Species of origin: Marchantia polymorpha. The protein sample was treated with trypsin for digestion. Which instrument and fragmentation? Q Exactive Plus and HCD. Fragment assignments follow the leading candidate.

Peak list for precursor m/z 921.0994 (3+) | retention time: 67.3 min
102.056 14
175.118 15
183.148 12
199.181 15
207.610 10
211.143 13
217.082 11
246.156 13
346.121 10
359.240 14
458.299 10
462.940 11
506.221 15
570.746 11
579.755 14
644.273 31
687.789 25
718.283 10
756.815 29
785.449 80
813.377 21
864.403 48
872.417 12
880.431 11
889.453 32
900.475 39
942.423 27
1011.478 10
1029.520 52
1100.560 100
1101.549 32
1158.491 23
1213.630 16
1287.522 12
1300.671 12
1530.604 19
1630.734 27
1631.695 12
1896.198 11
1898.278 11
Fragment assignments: y1+ +R = 175.118, y2+ +A = 246.156, y3+ +I = 359.240, y7+ = 785.449, y8+ +D = 900.475, y9+ +E = 1029.520, y10+ +A = 1100.560, y11+ +I = 1213.630, y12+ +S = 1300.671, b8+ = 813.377, b9+ +E = 942.423, b11+ +SE = 1158.491, b11++ = 579.755, b12+ +E = 1287.522, b12++ = 644.273, b13++ +S = 687.789, b10-H2O++ = 506.221, b11-H2O++ = 570.746, b15-H2O+ = 1530.604, ES internal = 217.082, ESE internal = 346.121, imm. E = 102.056
Putative peptide: RVEADGGQESEESSSIAEDPTEVIAR [0.99]
Molecular formula: C111H181N33O49
Intensity explained: 65%
Bonds covered: 14 of 25
Source protein: Biogenesis of lysosome-related organelles complex 1 subunit 7 (Mp_4g09530, A0AAF6B848)
Measured neutral mass: 2760.276 Da